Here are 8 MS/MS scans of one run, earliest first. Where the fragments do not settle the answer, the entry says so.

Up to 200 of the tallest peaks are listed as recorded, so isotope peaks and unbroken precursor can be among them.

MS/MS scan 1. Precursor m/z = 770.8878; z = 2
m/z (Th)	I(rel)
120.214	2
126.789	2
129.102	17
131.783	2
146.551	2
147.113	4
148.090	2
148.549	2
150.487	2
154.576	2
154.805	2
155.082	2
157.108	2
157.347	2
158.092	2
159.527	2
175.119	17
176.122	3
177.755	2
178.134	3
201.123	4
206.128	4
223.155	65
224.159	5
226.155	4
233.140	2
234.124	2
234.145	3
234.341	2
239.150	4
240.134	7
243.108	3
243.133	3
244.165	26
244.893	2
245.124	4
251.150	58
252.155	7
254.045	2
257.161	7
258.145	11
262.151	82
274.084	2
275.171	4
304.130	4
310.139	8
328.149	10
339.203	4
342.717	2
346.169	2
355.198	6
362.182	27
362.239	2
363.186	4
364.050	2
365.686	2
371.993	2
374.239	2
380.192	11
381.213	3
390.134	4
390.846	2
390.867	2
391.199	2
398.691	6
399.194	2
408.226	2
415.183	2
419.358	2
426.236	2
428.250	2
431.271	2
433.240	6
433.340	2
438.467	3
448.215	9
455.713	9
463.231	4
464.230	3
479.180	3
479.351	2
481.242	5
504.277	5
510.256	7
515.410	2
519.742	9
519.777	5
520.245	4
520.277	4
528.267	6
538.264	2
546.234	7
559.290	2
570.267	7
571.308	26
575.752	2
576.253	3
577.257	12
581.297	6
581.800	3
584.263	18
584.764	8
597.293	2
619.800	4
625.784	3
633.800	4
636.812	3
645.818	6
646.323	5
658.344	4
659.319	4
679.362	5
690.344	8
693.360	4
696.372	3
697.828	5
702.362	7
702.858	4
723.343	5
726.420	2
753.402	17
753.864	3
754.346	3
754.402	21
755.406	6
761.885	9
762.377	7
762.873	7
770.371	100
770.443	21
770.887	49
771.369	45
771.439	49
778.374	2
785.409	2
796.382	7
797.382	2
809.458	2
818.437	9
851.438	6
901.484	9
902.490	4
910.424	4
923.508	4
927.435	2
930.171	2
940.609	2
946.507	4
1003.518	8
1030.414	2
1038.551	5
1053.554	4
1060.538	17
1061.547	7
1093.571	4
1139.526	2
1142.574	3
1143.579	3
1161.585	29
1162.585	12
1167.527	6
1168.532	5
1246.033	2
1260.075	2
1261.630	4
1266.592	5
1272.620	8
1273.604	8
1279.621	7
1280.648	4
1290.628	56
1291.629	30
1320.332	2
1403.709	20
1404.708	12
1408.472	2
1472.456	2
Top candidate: HLETGGQKIEADSR
Probability: 99%
Precursor mass error: -2.0 ppm
Share of listed intensity explained: 48%
Bond coverage: 11 of 13
Taxon: Homo sapiens
Stretches of unproven order: G6-Q7, A11-D12
Peak labels:
157.108 y1-H2O
158.092 y1-NH3
175.119 y1
176.122 y1 isotope
223.155 a2
224.159 a2 isotope
233.140 b2-H2O
243.108 GGQ internal
243.133 LE internal
245.124 y2-NH3
251.150 b2
252.155 b2 isotope
257.161 QK internal
262.151 y2
362.182 b3-H2O
363.186 b3-H2O isotope
380.192 b3
448.215 y4
463.231 b4-H2O
481.242 b4
538.264 b5
577.257 y5
581.297 y11++
581.800 y11++ isotope
636.812 y12-H2O++
645.818 y12++
646.323 y12++ isotope
690.344 y6
693.360 y13-H2O++
702.362 y13++
702.858 y13++ isotope
723.343 b7
761.885 parent-H2O++
762.377 parent-NH3++
762.873 parent-NH3++ isotope
770.887 parent++
818.437 y7
851.438 b8
1003.518 y9
1060.538 y10
1061.547 y10 isotope
1093.571 b10
1161.585 y11
1162.585 y11 isotope
1272.620 y12-H2O
1273.604 y12-NH3
1279.621 b12
1290.628 y12
1291.629 y12 isotope
1403.709 y13
1404.708 y13 isotope

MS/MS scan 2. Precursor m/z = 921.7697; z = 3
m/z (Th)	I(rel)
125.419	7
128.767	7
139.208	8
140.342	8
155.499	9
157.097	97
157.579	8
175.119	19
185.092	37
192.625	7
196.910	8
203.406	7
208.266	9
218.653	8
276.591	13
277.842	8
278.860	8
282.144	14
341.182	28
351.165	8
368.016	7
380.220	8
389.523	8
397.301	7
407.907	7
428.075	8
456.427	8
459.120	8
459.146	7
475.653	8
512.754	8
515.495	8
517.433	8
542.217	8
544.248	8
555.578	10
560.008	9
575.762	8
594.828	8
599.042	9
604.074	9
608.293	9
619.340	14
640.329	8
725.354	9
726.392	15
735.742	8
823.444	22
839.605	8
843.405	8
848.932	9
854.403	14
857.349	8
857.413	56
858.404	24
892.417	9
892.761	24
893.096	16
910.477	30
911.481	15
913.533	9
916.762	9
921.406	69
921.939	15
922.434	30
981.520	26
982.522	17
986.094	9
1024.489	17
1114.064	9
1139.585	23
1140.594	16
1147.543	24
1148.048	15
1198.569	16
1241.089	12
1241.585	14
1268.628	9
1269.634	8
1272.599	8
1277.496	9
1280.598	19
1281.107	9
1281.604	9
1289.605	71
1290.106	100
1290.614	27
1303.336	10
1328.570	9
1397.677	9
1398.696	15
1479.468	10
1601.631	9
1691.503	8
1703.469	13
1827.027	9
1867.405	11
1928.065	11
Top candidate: SPPSTGSTYGSSQKEESAASGGAAYTKR isolated at M+1
Probability: 90%
Share of listed intensity explained: 42%
Bond coverage: 10 of 27
Taxon: Homo sapiens
Stretches of unproven order: S1-P2, S4-T8, Y9-K14, S17-A18, G21-K27
Peak labels:
157.097 a2
175.119 y1
185.092 b2
282.144 b3
351.165 b4-H2O
823.444 y8
910.477 y9
911.481 y9 isotope
981.520 y10
982.522 y10 isotope
1024.489 y20++
1139.585 y12
1140.594 y12 isotope
1241.089 y25++
1241.585 y25++ isotope
1268.628 y13
1269.634 y13 isotope
1280.598 y26-H2O++
1281.107 y26-H2O++ isotope
1281.604 y26-H2O++ 2nd isotope
1289.605 y26++
1290.106 y26++ isotope
1290.614 y26++ 2nd isotope
1397.677 y14

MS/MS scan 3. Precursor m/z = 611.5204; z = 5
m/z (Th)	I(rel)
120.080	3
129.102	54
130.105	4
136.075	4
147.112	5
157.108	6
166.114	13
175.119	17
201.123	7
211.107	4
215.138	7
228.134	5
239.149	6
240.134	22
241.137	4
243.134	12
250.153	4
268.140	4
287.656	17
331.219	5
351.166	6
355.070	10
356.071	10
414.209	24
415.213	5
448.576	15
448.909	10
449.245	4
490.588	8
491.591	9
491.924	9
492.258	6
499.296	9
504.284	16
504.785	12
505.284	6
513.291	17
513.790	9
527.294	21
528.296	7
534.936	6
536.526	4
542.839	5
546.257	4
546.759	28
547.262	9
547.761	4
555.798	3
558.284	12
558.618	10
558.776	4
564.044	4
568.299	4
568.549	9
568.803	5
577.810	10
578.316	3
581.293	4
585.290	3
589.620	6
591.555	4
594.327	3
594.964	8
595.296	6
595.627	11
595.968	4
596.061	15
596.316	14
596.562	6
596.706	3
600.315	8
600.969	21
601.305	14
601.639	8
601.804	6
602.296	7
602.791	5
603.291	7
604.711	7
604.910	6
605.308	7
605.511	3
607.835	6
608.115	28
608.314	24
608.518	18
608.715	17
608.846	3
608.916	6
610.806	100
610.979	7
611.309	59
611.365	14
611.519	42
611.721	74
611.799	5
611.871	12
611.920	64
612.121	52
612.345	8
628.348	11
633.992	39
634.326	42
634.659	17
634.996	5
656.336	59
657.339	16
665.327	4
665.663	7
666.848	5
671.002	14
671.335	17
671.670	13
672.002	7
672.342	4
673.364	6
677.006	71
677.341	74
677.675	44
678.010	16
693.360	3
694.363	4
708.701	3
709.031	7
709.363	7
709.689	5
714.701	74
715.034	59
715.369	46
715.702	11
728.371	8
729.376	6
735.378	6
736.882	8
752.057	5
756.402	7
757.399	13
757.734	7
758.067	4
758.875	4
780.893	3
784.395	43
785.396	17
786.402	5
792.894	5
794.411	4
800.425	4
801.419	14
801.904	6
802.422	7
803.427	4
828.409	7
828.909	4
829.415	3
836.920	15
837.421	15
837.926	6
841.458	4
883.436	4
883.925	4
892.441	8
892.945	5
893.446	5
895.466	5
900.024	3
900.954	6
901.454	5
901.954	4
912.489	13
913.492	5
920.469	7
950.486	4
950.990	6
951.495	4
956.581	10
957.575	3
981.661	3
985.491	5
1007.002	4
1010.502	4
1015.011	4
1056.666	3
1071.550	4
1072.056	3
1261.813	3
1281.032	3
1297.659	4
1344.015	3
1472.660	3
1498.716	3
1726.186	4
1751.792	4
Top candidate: RQEIEQKLEVQAEEERKQVENERR
Probability: 99%
Precursor mass error: +0.2 ppm
Share of listed intensity explained: 64%
Bond coverage: 17 of 23
Taxon: Homo sapiens
Stretches of unproven order: R1-E3, A12-E13, R16-K17, Q18-E20
Peak labels:
157.108 y1-H2O
166.114 y2++
175.119 y1
215.138 EI-CO internal
228.134 VQ internal
243.134 EI internal
287.656 y4++
331.219 y2
414.209 b3
415.213 b3 isotope
448.576 y10+++
448.909 y10+++ isotope
449.245 y10+++ 2nd isotope
491.591 y11+++
491.924 y11+++ isotope
492.258 y11+++ 2nd isotope
499.296 a4
504.284 b8-H2O++
504.785 b8-H2O++ isotope
505.284 b8-H2O++ 2nd isotope
513.291 b8++
513.790 b8++ isotope
527.294 b4
528.296 b4 isotope
558.284 y13+++
558.618 y13+++ isotope
568.803 b9-H2O++
577.810 b9++
578.316 b9++ isotope
600.969 y14+++
601.305 y14+++ isotope
601.639 y14+++ 2nd isotope
607.835 y9++
608.115 parent-NH3^5
608.314 parent-NH3^5 isotope
608.518 parent-NH3^5 2nd isotope
608.715 parent-NH3^5 3rd isotope
611.519 parent^5
611.721 parent^5 isotope
611.920 parent^5 2nd isotope
612.121 parent^5 3rd isotope
633.992 y15+++
634.326 y15+++ isotope
634.659 y15+++ 2nd isotope
634.996 y15+++ 3rd isotope
656.336 b5
657.339 b5 isotope
677.006 y16+++
677.341 y16+++ isotope
677.675 y16+++ 2nd isotope
678.010 y16+++ 3rd isotope
708.701 b17+++
709.031 b17+++ isotope
709.363 b17+++ 2nd isotope
714.701 y17+++
715.034 y17+++ isotope
715.369 y17+++ 2nd isotope
715.702 y17+++ 3rd isotope
728.371 y11-NH3++
736.882 y11++
756.402 a6
757.399 y18+++
757.734 y18+++ isotope
758.067 y18+++ 2nd isotope
784.395 b6
785.396 b6 isotope
786.402 b6 2nd isotope
792.894 y12-NH3++
828.409 y13-NH3++
828.909 y13-NH3++ isotope
829.415 y13-NH3++ 2nd isotope
836.920 y13++
837.421 y13++ isotope
837.926 y13++ 2nd isotope
892.441 y14-NH3++
892.945 y14-NH3++ isotope
893.446 y14-NH3++ 2nd isotope
895.466 b7-NH3
900.954 y14++
901.454 y14++ isotope
901.954 y14++ 2nd isotope
912.489 b7
913.492 b7 isotope
950.486 y15++
950.990 y15++ isotope
951.495 y15++ 2nd isotope
1015.011 y16++
1071.550 y17++
1072.056 y17++ isotope
1297.659 b21++

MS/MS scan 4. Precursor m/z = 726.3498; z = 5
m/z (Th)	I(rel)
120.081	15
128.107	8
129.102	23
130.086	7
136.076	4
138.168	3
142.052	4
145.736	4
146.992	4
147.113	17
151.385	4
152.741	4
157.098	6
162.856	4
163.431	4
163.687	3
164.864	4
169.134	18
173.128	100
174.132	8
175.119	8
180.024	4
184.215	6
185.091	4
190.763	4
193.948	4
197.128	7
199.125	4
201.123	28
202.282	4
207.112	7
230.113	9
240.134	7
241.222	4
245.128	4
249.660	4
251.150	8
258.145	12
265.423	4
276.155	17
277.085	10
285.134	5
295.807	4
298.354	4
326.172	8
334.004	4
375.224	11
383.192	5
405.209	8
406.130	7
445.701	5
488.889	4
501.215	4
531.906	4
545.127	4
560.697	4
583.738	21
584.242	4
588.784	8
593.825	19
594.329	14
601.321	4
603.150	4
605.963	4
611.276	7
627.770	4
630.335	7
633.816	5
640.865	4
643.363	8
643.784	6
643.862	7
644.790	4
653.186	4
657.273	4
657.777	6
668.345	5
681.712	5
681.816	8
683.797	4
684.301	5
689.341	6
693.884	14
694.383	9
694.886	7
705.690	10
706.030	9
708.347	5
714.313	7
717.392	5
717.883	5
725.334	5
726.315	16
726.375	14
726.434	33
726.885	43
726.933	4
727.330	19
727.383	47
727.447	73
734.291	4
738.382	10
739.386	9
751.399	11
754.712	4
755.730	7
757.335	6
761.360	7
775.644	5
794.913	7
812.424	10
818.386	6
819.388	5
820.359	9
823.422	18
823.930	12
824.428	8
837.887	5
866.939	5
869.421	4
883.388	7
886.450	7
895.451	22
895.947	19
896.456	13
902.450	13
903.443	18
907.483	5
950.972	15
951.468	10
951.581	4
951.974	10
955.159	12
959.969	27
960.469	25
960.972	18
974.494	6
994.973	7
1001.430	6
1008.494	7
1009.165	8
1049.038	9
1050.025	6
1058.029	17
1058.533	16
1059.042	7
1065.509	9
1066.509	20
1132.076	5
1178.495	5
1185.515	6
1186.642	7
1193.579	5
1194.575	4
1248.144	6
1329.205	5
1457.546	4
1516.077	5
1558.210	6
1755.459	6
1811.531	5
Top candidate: SIM(ox)EEC(cam)GGVHIHFPVEGSGSDTVVIRGPSSDVEK
Probability: 99%
Precursor mass error: +4.0 ppm
Share of listed intensity explained: 48%
Bond coverage: 18 of 33
Taxon: Homo sapiens
Stretches of unproven order: S1-I2, M3-H12, P14-V15, V24-I25, P28-D31
Peak labels:
120.081 Imm-F
129.102 y1-H2O
130.086 y1-NH3
147.113 y1
157.098 GV internal
169.134 PV-CO internal
173.128 a2
174.132 a2 isotope
185.091 PS internal
197.128 PV internal
201.123 b2
245.128 FP internal
251.150 HI internal
258.145 y2-H2O
276.155 y2
277.085 M(ox)E internal
285.134 HF internal
326.172 PVE internal
375.224 y3
383.192 PVEG internal
406.130 M(ox)EE internal
593.825 y11++
594.329 y11++ isotope
643.363 y12++
643.862 y12++ isotope
683.797 b12++
684.301 b12++ isotope
693.884 y13++
694.383 y13++ isotope
694.886 y13++ 2nd isotope
705.690 y21+++
706.030 y21+++ isotope
751.399 y14++
754.712 y22+++
757.335 b13++
761.360 y7
794.913 y15++
818.386 y8
819.388 y8 isotope
823.422 y16++
823.930 y16++ isotope
824.428 y16++ 2nd isotope
866.939 y17++
886.450 y18-H2O++
895.451 y18++
895.947 y18++ isotope
896.456 y18++ 2nd isotope
950.972 y19-H2O++
951.468 y19-H2O++ isotope
951.974 y19-H2O++ 2nd isotope
959.969 y19++
960.469 y19++ isotope
960.972 y19++ 2nd isotope
974.494 y9
1049.038 y21-H2O++
1058.029 y21++
1058.533 y21++ isotope
1059.042 y21++ 2nd isotope
1186.642 y11

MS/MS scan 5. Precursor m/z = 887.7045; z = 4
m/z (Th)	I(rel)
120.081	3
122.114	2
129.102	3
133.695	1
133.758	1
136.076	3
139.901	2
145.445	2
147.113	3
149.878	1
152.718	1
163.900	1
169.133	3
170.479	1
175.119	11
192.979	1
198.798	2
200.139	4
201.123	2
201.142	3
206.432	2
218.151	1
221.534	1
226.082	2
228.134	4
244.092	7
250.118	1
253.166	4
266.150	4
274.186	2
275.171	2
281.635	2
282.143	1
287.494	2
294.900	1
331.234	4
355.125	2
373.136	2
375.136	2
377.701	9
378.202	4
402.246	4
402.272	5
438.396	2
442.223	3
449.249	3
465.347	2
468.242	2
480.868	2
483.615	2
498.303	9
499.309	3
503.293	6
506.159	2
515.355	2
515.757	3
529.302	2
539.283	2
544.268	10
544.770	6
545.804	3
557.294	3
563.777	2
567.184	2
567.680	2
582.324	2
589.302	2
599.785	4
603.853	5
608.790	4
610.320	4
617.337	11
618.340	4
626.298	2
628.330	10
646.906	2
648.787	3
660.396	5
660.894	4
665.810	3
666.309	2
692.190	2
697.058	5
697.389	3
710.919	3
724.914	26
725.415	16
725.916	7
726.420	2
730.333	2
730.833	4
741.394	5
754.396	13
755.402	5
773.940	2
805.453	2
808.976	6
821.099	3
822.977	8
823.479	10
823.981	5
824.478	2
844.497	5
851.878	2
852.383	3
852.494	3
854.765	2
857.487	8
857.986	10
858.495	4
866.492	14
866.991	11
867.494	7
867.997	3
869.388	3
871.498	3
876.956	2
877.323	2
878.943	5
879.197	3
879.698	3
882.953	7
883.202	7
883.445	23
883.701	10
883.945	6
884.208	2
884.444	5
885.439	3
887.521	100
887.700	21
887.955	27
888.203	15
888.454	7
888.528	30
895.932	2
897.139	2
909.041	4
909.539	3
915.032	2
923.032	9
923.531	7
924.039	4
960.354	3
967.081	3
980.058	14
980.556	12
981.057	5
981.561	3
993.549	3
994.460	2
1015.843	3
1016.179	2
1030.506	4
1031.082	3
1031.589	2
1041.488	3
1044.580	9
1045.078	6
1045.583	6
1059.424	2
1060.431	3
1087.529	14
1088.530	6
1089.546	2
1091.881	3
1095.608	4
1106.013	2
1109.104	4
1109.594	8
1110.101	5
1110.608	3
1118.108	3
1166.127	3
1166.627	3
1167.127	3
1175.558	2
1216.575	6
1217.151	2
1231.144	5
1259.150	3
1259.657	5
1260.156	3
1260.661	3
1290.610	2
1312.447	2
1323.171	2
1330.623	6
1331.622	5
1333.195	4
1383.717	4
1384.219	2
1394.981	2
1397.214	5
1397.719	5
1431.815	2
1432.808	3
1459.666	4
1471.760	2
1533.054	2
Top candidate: IRLDQDRLPVIEPVSINEENEGFEHNTQVR isolated at M+1
Probability: 90%
Share of listed intensity explained: 52%
Bond coverage: 22 of 29
Taxon: Homo sapiens
Stretches of unproven order: I1-D4, Q5-D6, L8-V10, P13-V14
Peak labels:
120.081 Imm-F
175.119 y1
200.139 IN-CO internal
201.123 SI internal
228.134 IN internal
244.092 DQ internal
253.166 b2-NH3
274.186 y2
355.125 NEE-H2O internal
373.136 NEE internal
377.701 y6++
378.202 y6++ isotope
402.246 y3
442.223 y7++
449.249 b7++
483.615 b12+++
498.303 b4
499.309 b4 isotope
503.293 y4
515.757 y8++
544.268 y9++
544.770 y9++ isotope
545.804 b9-NH3++
599.785 y10-H2O++
603.853 b10++
608.790 y10++
617.337 y5
618.340 y5 isotope
660.396 b11++
660.894 b11++ isotope
665.810 y11++
666.309 y11++ isotope
724.914 b12++
725.415 b12++ isotope
725.916 b12++ 2nd isotope
726.420 b12++ 3rd isotope
730.333 y12++
730.833 y12++ isotope
741.394 b6
754.396 y6
755.402 y6 isotope
822.977 b14++
823.479 b14++ isotope
823.981 b14++ 2nd isotope
824.478 b14++ 3rd isotope
851.878 y14++
852.383 y14++ isotope
857.487 b15-H2O++
857.986 b15-NH3++
858.495 b15-NH3++ isotope
866.492 b15++
866.991 b15++ isotope
867.494 b15++ 2nd isotope
867.997 b15++ 3rd isotope
882.953 parent-H2O++++
883.202 parent-NH3++++
883.445 y7
923.032 b16++
923.531 b16++ isotope
924.039 b16++ 2nd isotope
980.058 b17++
980.556 b17++ isotope
981.057 b17++ 2nd isotope
981.561 b17++ 3rd isotope
993.549 b8-NH3
1030.506 y8
1041.488 y18-NH3++
1044.580 b18++
1045.078 b18++ isotope
1045.583 b18++ 2nd isotope
1087.529 y9
1088.530 y9 isotope
1091.881 b28+++
1106.013 y19-NH3++
1109.104 b19++
1166.127 b20++
1166.627 b20++ isotope
1167.127 b20++ 2nd isotope
1216.575 y10
1259.150 b22++
1259.657 b22++ isotope
1260.156 b22++ 2nd isotope
1260.661 b22++ 3rd isotope
1330.623 y11
1331.622 y11 isotope
1397.214 b24++
1397.719 b24++ isotope
1431.815 b12-NH3
1432.808 b12-NH3 isotope
1459.666 y12

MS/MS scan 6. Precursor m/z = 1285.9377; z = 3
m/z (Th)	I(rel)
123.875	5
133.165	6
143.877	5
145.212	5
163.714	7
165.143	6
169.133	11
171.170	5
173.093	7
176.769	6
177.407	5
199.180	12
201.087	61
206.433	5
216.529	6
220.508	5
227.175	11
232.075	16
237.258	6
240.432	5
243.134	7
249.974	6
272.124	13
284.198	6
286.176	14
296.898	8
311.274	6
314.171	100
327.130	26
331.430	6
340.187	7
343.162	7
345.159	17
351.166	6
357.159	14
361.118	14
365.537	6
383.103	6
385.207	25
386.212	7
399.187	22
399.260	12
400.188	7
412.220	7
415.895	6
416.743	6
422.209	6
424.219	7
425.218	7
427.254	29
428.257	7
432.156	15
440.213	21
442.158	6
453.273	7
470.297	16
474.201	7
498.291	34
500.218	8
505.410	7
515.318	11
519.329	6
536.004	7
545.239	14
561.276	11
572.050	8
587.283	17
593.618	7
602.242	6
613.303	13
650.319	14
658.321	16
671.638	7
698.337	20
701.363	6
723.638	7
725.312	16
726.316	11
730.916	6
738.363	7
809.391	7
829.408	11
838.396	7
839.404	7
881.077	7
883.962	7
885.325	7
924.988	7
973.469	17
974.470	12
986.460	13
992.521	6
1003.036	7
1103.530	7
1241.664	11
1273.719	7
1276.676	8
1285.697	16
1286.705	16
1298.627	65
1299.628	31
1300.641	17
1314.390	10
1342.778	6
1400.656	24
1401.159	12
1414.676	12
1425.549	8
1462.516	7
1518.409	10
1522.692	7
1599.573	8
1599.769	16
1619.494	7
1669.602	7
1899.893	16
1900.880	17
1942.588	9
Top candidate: AEILAC(cam)PVSDPNDLFLEAPASGSSDPLDFQHHNYK isolated at M+1
Probability: 75%
Lower-ranked matches: AEILAC(cam)PVSDPN(deam)DLFLEAPASGSSDPLDFQHHNYK (15%)
Taxon: Homo sapiens
Peak labels for the leading candidate:
173.093 a2
201.087 b2
286.176 a3
314.171 b3
327.130 DPN internal
343.162 NDL internal
345.159 LAC(cam) internal
357.159 C(cam)PV internal
399.187 PVSD internal
399.260 a4
400.188 PVSD internal isotope
424.219 y3
427.254 b4
428.257 b4 isotope
440.213 PNDL internal
442.158 DPND internal
470.297 a5
498.291 b5
561.276 y4
587.283 PNDLF internal
658.321 b6
698.337 y5
973.469 y7
974.470 y7 isotope
1298.627 y10
1299.628 y10 isotope
1300.641 y10 2nd isotope

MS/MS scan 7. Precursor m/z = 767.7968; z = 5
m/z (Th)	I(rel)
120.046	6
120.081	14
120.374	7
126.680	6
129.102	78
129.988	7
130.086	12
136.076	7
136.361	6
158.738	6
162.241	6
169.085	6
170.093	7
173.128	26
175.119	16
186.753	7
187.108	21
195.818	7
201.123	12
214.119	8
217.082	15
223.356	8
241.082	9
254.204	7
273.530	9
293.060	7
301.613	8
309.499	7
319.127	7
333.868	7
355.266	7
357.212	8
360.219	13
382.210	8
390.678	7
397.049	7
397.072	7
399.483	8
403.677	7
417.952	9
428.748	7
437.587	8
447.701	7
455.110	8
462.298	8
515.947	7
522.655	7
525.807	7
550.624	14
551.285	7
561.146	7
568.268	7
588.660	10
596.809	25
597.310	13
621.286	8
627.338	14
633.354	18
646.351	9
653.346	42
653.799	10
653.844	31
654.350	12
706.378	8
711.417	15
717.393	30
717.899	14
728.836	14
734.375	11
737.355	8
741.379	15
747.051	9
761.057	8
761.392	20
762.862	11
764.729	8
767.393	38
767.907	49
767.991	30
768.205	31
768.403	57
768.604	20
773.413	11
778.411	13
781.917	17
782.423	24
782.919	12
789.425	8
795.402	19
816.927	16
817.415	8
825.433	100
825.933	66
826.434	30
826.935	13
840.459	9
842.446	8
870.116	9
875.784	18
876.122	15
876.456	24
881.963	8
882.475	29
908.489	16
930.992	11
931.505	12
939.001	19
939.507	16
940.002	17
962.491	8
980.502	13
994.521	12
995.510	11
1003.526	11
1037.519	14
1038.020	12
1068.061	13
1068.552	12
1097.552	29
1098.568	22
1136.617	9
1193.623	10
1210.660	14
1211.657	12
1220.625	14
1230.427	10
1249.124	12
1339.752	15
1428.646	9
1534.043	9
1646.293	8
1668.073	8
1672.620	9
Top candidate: DVLRVQEQELKSEFEQNLSEKLSEQELQFRR
Probability: 99%
Precursor mass error: -1.9 ppm
Share of listed intensity explained: 41%
Bond coverage: 15 of 30
Taxon: Homo sapiens
Stretches of unproven order: D1-Q6, Q8-E9, S12-E13, F14-Q16, S23-E26, L27-R30
Peak labels:
120.081 Imm-F
175.119 y1
187.108 a2
360.219 y5++
550.624 y13+++
596.809 y9++
597.310 y9++ isotope
653.346 y10++
653.844 y10++ isotope
654.350 y10++ 2nd isotope
711.417 b6
717.393 y11++
717.899 y11++ isotope
761.057 y18+++
761.392 y18+++ isotope
773.413 y12-NH3++
781.917 y12++
782.423 y12++ isotope
782.919 y12++ 2nd isotope
816.927 y13-NH3++
825.433 y13++
825.933 y13++ isotope
826.434 y13++ 2nd isotope
826.935 y13++ 3rd isotope
840.459 b7
842.446 b14-H2O++
875.784 y21+++
876.122 y21+++ isotope
876.456 y21+++ 2nd isotope
881.963 y14++
939.001 y15++
939.507 y15++ isotope
940.002 y15++ 2nd isotope
994.521 y16-NH3++
1097.552 b9
1193.623 b10-NH3
1210.660 b10
1211.657 b10 isotope
1249.124 y20++

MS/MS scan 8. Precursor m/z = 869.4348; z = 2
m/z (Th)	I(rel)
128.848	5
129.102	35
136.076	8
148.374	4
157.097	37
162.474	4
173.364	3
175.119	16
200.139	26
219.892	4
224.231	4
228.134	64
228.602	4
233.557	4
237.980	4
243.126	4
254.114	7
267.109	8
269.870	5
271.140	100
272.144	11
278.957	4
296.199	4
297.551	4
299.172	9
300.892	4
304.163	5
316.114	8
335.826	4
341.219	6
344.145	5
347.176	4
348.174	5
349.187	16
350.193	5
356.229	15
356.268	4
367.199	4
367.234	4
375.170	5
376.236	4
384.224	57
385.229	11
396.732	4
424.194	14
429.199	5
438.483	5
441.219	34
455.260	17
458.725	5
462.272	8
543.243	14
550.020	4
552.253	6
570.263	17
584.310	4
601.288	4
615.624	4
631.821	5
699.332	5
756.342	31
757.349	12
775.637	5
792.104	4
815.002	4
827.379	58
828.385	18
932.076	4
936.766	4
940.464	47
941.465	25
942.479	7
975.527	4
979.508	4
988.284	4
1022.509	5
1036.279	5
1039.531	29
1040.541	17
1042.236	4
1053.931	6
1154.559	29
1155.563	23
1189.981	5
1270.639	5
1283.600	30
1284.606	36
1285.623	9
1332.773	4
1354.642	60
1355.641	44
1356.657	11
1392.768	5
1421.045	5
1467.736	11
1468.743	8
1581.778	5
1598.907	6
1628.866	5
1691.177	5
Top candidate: (carb)-INLAEDVLAWEHER
Probability: 99%
Precursor mass error: +3.9 ppm
Share of listed intensity explained: 76%
Bond coverage: 13 of 13
Taxon: Homo sapiens
Stretches of unproven order: none
Peak labels:
129.102 a1
157.097 b1
175.119 y1
200.139 NL-CO internal
228.134 NL internal
254.114 b2-NH3
267.109 EH internal
271.140 b2
272.144 b2 isotope
299.172 NLA internal
304.163 y2
316.114 AED internal
344.145 EDV internal
356.229 a3
367.199 b3-NH3
384.224 b3
385.229 b3 isotope
424.194 y3-NH3
429.199 LAED internal
441.219 y3
455.260 b4
552.253 y4-H2O
570.263 y4
584.310 b5
699.332 b6
756.342 y5
757.349 y5 isotope
827.379 y6
828.385 y6 isotope
940.464 y7
941.465 y7 isotope
1022.509 y8-NH3
1039.531 y8
1040.541 y8 isotope
1154.559 y9
1155.563 y9 isotope
1283.600 y10
1284.606 y10 isotope
1354.642 y11
1355.641 y11 isotope
1581.778 y13

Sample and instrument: Sample: Homo sapiens. Sample details: clinical group: histologically normal; time: fetal; material: ovary; extract: basic reversed-phase peptide fractionation; method: basic reversed-phase fractionation, LTQ Orbitrap Elite; fraction: 12. Digestion protease: trypsin. Fragmentation | HCD.